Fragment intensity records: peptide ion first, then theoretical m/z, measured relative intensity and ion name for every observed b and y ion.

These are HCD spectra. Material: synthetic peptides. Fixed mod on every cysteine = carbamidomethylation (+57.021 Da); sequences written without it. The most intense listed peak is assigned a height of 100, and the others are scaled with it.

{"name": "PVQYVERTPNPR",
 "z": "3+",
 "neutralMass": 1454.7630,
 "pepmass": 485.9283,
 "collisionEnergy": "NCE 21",
 "peaks": [[197.1284,15,"b2"],[325.1870,6,"b3"],[370.7117,2,"y6++"],[435.2330,2,"y7++"],[483.2674,2,"y4"],[484.7672,5,"y8++"],[487.2587,2,"b8++"],[566.2989,24,"y9++"],[630.3282,100,"y10++"],[679.8624,26,"y11++"]]}

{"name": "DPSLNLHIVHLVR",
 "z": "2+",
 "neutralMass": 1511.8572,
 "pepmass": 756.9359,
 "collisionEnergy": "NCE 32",
 "peaks": [[175.1190,19,"y1"],[213.0870,8,"b2"],[274.1874,7,"y2"],[300.1190,19,"b3"],[387.2714,10,"y3"],[413.2031,4,"b4"],[437.2745,11,"y7++"],[493.8165,4,"y8++"],[524.3303,26,"y4"],[527.2460,11,"b5"],[550.8380,11,"y9++"],[563.8038,1,"b10++"],[607.3800,14,"y10++"],[623.3987,36,"y5"],[640.3301,10,"b6"],[650.8961,15,"y11++"],[699.4224,100,"y12++"],[736.4828,37,"y6"],[777.3890,8,"b7"],[873.5417,59,"y7"],[890.4730,5,"b8"],[986.6258,19,"y8"],[989.5414,3,"b9"],[1100.6687,31,"y9"],[1126.6003,2,"b10"],[1213.7528,6,"y10"],[1239.6844,1,"b11"],[1300.7848,7,"y11"],[1338.7528,2,"b12"]]}

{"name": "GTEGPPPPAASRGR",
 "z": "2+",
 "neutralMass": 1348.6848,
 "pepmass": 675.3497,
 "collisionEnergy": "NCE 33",
 "peaks": [[159.0764,10,"b2"],[175.1190,6,"y1"],[345.1405,9,"b4"],[406.2303,7,"y8++"],[454.7567,18,"y9++"],[503.2831,37,"y10++"],[531.7938,100,"y11++"],[539.2460,8,"b6"],[596.3151,14,"y12++"],[811.4533,23,"y8"],[908.5061,44,"y9"],[1005.5588,7,"y10"]]}

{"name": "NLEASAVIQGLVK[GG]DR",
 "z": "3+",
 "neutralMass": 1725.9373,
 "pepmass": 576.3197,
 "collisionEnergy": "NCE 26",
 "peaks": [[175.1190,5,"y1"],[228.1343,59,"b2"],[290.1459,11,"y2"],[316.1797,4,"y4++"],[357.1768,24,"b3"],[372.7218,4,"y5++"],[401.2325,6,"y6++"],[428.2140,8,"b4"],[465.2618,13,"y7++"],[515.2460,3,"b5"],[521.8038,16,"y8++"],[532.2838,37,"y3"],[586.2831,8,"b6"],[606.8566,14,"y10++"],[631.3522,45,"y4"],[650.3726,24,"y11++"],[685.3515,26,"b7"],[685.8912,49,"y12++"],[744.4363,15,"y5"],[750.4125,100,"y13++"],[798.4356,4,"b8"],[801.4577,97,"y6"],[806.9545,4,"y14++"],[929.5163,58,"y7"],[983.5156,6,"b10"],[1042.6003,39,"y8"],[1096.5997,1,"b11"],[1141.6688,6,"y9"],[1212.7059,3,"y10"]]}

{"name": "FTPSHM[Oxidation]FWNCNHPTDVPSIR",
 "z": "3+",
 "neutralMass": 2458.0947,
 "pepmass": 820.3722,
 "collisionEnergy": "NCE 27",
 "peaks": [[175.1190,11,"y1"],[249.1234,22,"b2"],[442.7455,22,"y8++"],[472.2878,11,"y4"],[571.3562,56,"y5"],[705.3331,33,"y12++"],[788.3165,22,"b12++"],[798.3728,22,"y13++"],[871.9070,22,"y14++"],[884.4836,100,"y8"],[945.4247,44,"y15++"],[1105.9966,44,"y18++"]]}

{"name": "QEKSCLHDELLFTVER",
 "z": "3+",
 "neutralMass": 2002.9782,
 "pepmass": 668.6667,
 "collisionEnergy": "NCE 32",
 "peaks": [[175.1190,30,"y1"],[258.1085,8,"b2"],[304.1616,6,"y2"],[326.1767,3,"y5++"],[386.2034,2,"b3"],[403.2299,10,"y3"],[442.2082,1,"b7++"],[473.2354,2,"b4"],[499.7216,3,"b8++"],[504.2776,40,"y4"],[564.2429,6,"b9++"],[629.8250,17,"y10++"],[651.3461,100,"y5"],[677.3270,1,"b11++"],[746.3502,1,"b6"],[750.8612,1,"b12++"],[764.4301,63,"y6"],[766.3823,4,"y12++"],[809.8983,19,"y13++"],[873.9458,22,"y14++"],[877.5142,26,"y7"],[1006.5568,21,"y8"],[1121.5837,37,"y9"],[1258.6426,6,"y10"],[1371.7267,2,"y11"]]}

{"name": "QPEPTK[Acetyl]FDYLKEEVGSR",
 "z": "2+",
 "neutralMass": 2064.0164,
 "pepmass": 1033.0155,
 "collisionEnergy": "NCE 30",
 "peaks": [[175.1190,19,"y1"],[226.1186,6,"b2"],[319.1725,44,"y3"],[355.1612,29,"b3"],[418.2408,43,"y4"],[547.2834,35,"y5"],[553.2617,20,"b5"],[631.3086,16,"b10++"],[671.8355,6,"y11++"],[676.3260,41,"y6"],[756.8883,24,"y12++"],[804.4210,50,"y7"],[807.4121,8,"y13++"],[855.9385,100,"y14++"],[917.5051,27,"y8"],[920.4598,21,"y15++"],[968.9862,4,"y16++"],[1080.5684,70,"y9"],[1195.5953,62,"y10"],[1342.6637,68,"y11"],[1512.7693,17,"y12"],[1710.8698,26,"y14"],[1839.9124,5,"y15"]]}

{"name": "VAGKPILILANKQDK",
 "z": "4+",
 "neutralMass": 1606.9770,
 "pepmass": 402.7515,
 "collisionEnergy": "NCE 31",
 "peaks": [[147.1128,19,"y1"],[171.1128,18,"b2"],[228.1343,2,"b3"],[259.6503,2,"y4++"],[262.1397,12,"y2"],[316.6718,8,"y5++"],[352.1903,18,"y6++"],[356.2292,2,"b4"],[390.1983,22,"y3"],[408.7323,42,"y7++"],[418.2590,13,"y11+++"],[460.9573,4,"y12+++"],[465.2744,20,"y8++"],[479.9644,2,"y13+++"],[503.6435,27,"y14+++"],[518.2933,21,"y4"],[521.8164,26,"y9++"],[566.3661,9,"b6"],[578.3585,12,"y10++"],[626.8848,80,"y11++"],[632.3362,43,"y5"],[679.4501,13,"b7"],[690.9323,4,"y12++"],[703.3734,100,"y6"],[719.4431,3,"y13++"],[792.5342,4,"b8"],[816.4574,81,"y7"],[929.5414,30,"y8"],[1042.6255,29,"y9"],[1155.7096,3,"y10"]]}

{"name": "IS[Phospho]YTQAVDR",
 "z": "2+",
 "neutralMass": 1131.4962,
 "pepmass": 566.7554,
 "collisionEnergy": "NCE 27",
 "peaks": [[175.1190,35,"y1"],[281.0897,33,"b2"],[290.1459,26,"y2"],[294.6586,5,"y5++"],[345.1825,18,"y6++"],[389.2143,34,"y3"],[426.7141,6,"y7++"],[460.2514,78,"y4"],[588.3100,83,"y5"],[689.3577,100,"y6"],[852.4210,66,"y7"],[1019.4194,48,"y8"]]}

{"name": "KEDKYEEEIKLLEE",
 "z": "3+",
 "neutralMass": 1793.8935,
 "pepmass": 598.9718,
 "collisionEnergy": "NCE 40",
 "peaks": [[148.0604,100,"y1"],[258.1448,14,"b2"],[277.1030,14,"y2"],[373.1718,34,"b3"],[390.1871,14,"y3"],[397.1900,3,"b6++"],[461.7113,6,"b7++"],[501.2667,23,"b4"],[526.2325,14,"b8++"],[582.7746,6,"b9++"],[631.3661,20,"y5"],[646.8221,9,"b10++"],[664.3301,11,"b5"],[703.3641,14,"b11++"],[744.4502,11,"y6"],[793.3727,14,"b6"],[873.4928,3,"y7"],[922.4153,11,"b7"],[1051.4579,26,"b8"],[1131.5780,6,"y9"],[1164.5419,34,"b9"]]}

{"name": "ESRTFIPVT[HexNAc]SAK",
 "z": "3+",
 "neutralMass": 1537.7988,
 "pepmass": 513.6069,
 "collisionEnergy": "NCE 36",
 "peaks": [[147.1128,37,"y1"],[218.1499,35,"y2"],[305.1819,43,"y3"],[311.1532,3,"b5++"],[367.6952,3,"b6++"],[373.1830,10,"b3"],[403.2187,2,"y6++"],[416.2216,32,"b7++"],[465.7558,6,"b8++"],[474.2307,17,"b4"],[609.3090,2,"y4"],[621.2991,100,"b5"],[708.3774,4,"y5"],[734.3832,94,"b6"],[805.4302,19,"y6"],[831.4359,2,"b7"],[930.5043,24,"b8"]]}